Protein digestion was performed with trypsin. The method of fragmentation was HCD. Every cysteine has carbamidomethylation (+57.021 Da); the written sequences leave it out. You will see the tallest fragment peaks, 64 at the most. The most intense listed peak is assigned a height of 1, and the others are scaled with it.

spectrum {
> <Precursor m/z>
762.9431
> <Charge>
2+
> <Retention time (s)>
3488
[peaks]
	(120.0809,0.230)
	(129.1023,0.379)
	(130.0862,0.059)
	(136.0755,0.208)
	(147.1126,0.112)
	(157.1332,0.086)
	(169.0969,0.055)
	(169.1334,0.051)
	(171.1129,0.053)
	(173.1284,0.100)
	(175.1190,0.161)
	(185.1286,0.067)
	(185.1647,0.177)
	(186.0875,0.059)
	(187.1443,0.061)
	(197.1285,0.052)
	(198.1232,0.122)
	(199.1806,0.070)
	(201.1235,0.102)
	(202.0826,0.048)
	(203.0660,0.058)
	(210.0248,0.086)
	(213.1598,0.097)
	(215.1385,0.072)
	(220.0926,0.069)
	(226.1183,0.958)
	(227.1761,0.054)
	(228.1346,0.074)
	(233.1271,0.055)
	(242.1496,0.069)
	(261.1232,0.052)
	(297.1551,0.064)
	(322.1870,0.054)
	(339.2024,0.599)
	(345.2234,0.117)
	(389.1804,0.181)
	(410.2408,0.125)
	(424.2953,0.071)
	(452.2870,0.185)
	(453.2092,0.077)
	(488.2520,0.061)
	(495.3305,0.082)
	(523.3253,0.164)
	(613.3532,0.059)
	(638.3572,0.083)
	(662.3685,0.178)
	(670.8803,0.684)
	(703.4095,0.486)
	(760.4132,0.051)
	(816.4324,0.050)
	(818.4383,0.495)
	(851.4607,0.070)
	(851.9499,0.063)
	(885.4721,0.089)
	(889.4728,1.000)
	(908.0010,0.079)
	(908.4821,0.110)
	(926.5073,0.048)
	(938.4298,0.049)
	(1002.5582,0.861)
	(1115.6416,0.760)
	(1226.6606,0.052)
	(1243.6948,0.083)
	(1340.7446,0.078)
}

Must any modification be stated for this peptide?
No reportable modification.

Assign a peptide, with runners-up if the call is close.
  LAPQLLADGSTIGLR 99%

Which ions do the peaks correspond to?
157.13: a2 | 169.10: int. AP | 171.11: int. IG | 175.12: y1 | 185.13: b2 | 187.14: int. TI-CO | 197.13: int. TI-H2O | 198.12: int. PQ-CO | 199.18: int. LL-CO | 215.14: int. TI | 226.12: int. PQ | 227.18: int. LL | 242.15: int. QL | 297.16: int. APQ | 339.20: int. PQL | 345.22: y3 | 410.24: b4 | 452.29: int. PQLL | 495.33: a5 | 523.33: b5 | 613.35: y12-H2O 2+ | 662.37: y13-NH3 2+ | 670.88: y13 2+ | 703.41: y7 | 818.44: y8 | 889.47: y9 | 1002.56: y10 | 1115.64: y11 | 1243.69: y12 | 1340.74: y13

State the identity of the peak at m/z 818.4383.
The annotation at m/z 818.4383 is y8, which stands for the last 8 residues (DGSTIGLR), charge 1+.

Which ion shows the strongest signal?
It is y9 at m/z 889.4728: the last 9 residues (ADGSTIGLR), charge 1+.

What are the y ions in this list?
y1, y3, y7, y8, y9, y10, y11, y12 and y13.